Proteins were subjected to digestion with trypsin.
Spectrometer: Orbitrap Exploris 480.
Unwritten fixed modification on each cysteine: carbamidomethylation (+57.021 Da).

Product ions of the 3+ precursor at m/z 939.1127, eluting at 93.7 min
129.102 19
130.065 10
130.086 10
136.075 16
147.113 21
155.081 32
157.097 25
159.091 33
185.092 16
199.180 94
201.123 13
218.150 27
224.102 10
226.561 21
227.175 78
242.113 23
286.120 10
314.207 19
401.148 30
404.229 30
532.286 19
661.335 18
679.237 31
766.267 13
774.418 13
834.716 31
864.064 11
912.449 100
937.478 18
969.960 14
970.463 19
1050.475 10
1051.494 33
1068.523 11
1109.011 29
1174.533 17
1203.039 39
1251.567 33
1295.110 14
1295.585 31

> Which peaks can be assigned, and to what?
147.113 y1 | 218.150 y2 | 404.229 y3 | 532.286 y4 | 661.335 y5 | 774.418 y6 | 937.478 y7 | 1068.523 y8 | 912.449 y15^2+ | 969.960 y16^2+ | 1051.494 y17^2+ | 1109.011 y18^2+ | 1174.533 y19^2+ | 1203.039 y20^2+ | 1251.567 y21^2+ | 834.716 y21^3+ | 227.175 b2 | 314.207 b3 | 129.102 y1-H2O | 130.086 y1-NH3 | 201.123 y2-NH3 | 199.180 a2 | 155.081 PG internal | 157.097 SP-CO internal | 185.092 SP internal | 224.102 SPG-H2O internal | 242.113 SPG internal | 286.120 PGM internal | 401.148 PGMD internal | 679.237 PGMDYD internal | 136.075 immonium Y | 159.091 immonium W | 970.463 y16^2+ iso1

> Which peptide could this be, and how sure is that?
LLSPGMDYDPMRAQTAMYIEQWAK (99%)